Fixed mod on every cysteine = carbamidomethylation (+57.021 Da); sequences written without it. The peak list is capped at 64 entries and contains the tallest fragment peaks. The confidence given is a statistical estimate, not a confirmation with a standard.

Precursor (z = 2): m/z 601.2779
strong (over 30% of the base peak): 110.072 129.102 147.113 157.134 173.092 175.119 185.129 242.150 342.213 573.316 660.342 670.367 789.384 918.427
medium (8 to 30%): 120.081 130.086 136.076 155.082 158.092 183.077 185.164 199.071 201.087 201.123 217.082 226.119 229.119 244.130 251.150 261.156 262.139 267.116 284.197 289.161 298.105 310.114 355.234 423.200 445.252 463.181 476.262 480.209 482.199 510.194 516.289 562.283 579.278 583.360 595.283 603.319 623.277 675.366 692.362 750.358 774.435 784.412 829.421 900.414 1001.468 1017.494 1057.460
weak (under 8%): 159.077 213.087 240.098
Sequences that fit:
* AEGDHLVW(+31.99)DK (probable)
Modifications: dioxidation on W8
Explained intensity: 30%
Backbone bonds with an ion: 7 of 9
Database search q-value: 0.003
Protein: SUMO-activating enzyme subunit (LOC118272617, A0A2H1V9X0)
Protein's organism: Spodoptera frugiperda
Precursor neutral mass: 1200.541 Da
Fragment assignments: 110.072 imm(H), 129.102 y1-H2O, 130.086 y1-NH3, 147.113 y1, 173.092 a2, 183.077 b2-H2O, 201.087 b2, 240.098 b3-H2O, 244.130 y2-H2O, 262.139 y2, 310.114 internal GDH, 423.200 internal GDHL, 463.181 y3-NH3, 480.209 y3, 482.199 a5, 510.194 b5, 579.278 y4, 595.283 a6, 623.277 b6, 692.362 y5, 829.421 y6, 1001.468 y8

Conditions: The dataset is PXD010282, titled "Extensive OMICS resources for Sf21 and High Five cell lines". The study's record names Spodoptera frugiperda and Trichoplusia ni. The sample: strain: Sf21; material: cells; extract: tryptic peptides, high pH reversed-phase prefractionated; method: MaxQuant Andromeda peak list, HCD FTMS. The peptides come from proteins digested with trypsin. Where isotope peaks gave a fragment's charge, it was converted to its singly charged m/z.